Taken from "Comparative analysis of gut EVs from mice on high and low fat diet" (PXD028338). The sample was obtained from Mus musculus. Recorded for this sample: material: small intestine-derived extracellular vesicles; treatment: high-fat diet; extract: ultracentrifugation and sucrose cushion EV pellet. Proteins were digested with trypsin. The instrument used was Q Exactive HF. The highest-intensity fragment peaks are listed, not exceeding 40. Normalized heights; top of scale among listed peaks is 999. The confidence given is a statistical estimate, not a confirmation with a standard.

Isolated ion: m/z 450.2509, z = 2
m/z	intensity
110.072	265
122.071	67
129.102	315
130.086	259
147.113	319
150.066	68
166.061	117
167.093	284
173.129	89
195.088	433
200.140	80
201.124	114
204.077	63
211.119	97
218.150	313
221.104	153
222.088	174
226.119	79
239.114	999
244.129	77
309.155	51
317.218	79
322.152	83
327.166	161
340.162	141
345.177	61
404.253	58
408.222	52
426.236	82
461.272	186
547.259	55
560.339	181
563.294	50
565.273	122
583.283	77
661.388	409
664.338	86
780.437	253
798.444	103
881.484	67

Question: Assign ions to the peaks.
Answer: immonium H (110.07), y1-H2O (129.10), y1-NH3 (130.09), y1 (147.11), y2-H2O (200.14), y2-NH3 (201.12), a2 (211.12), y2 (218.15), b2-H2O (221.10), int. VGS-H2O (226.12), b2 (239.11), int. VGS (244.13), y3 (317.22), b3-H2O (322.15), b3 (340.16), int. TVGS (345.18), y4 (404.25), y5 (461.27), y6 (560.34), b6-H2O (565.27), b6 (583.28), y7 (661.39), b7-H2O (664.34), y8-H2O (780.44), y8 (798.44)

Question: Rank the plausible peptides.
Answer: THTVGSVAK
Est. probability: 99%

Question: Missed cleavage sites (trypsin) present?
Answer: Missed cleavages: none.